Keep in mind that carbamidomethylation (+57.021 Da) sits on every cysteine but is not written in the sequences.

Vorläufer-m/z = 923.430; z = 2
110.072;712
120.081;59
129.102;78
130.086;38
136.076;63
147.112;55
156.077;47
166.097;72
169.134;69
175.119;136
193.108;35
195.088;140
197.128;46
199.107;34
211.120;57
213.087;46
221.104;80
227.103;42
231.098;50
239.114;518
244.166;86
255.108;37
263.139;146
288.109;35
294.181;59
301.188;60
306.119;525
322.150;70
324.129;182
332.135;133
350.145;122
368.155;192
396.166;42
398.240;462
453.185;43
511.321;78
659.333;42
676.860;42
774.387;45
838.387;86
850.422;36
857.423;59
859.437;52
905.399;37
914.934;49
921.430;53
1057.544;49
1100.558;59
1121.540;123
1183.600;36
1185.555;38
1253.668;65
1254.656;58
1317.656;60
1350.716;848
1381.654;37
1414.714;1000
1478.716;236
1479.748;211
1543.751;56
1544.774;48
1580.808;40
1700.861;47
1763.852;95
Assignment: GAGGGGGGGAM[Oxidation]TDEIMLPGPK (0.90)
Mods: oxidation on M11
Chemical formula: C75H124N22O28S2
Calculated monoisotopic mass: 1844.8397 Da
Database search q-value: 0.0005
Source protein: Far upstream element-binding protein 1 isoform X3 (LOC118277075, A0A2H1WFS5)
Residues: 195-215
Taxon: Spodoptera frugiperda
Labelled peaks: y(4) 398.24, y(2) 244.17, y(1)-H2O 129.10, y(5) 511.32, y(3) 301.19, y(10) 1100.56, y(1) 147.11, b(8)-H2O 453.19, b(7)-H2O 396.17, y(1)-NH3 130.09, y(11)-CH4SO 1183.60

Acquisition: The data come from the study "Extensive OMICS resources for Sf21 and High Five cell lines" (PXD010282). Organisms in this study: Spodoptera frugiperda and Trichoplusia ni. Digestion protease: trypsin. Charge deconvolution was applied to those fragments whose charge was readable.